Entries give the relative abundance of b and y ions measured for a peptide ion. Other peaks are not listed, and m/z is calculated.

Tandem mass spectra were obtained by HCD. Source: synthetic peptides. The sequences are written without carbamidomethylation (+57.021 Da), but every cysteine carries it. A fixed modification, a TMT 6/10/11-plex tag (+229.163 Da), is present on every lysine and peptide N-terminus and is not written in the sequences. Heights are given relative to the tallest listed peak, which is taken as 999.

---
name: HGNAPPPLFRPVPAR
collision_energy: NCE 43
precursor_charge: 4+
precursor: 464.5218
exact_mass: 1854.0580
mz: [175.119,184.118,212.629,246.156,269.650,305.169,343.209,348.219,351.550,353.695,367.229,383.901,421.753,424.251,442.277,478.295,526.822,538.294,539.330,575.348,609.331,623.875,659.393,1052.636,1149.689]
intensity: [500,370,110,30,999,240,130,20,20,40,290,40,50,260,30,70,599,599,370,679,300,140,10,10,10]
assignment: ["y1","b1 2+","b2 2+","y2","b3 2+","b4 2+","y3","y6 2+","y9 3+","b5 2+","b1","y10 3+","y7 2+","b2","y4","y8 2+","y9 2+","b3","y5","y10 2+","b4","y11 2+","y12 2+","y9","y10"]

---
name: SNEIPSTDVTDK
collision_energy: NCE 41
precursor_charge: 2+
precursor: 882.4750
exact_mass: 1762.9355
mz: [317.202,376.276,431.245,491.303,560.288,592.350,673.372,691.419,770.425,806.446,857.457,907.493,994.525,1073.531,1091.578,1204.662]
intensity: [140,490,250,90,999,120,220,130,10,30,10,30,30,70,170,10]
assignment: ["b1","y1","b2","y2","b3","y3","b4","y4","b5","y5","b6","y6","y7","b8","y8","y9"]

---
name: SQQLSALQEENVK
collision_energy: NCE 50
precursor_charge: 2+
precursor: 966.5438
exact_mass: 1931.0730
mz: [317.202,376.276,445.261,475.344,573.319,589.387,686.403,773.435,844.473,957.557]
intensity: [999,320,939,90,919,40,350,320,90,20]
assignment: ["b1","y1","b2","y2","b3","y3","b4","b5","b6","b7"]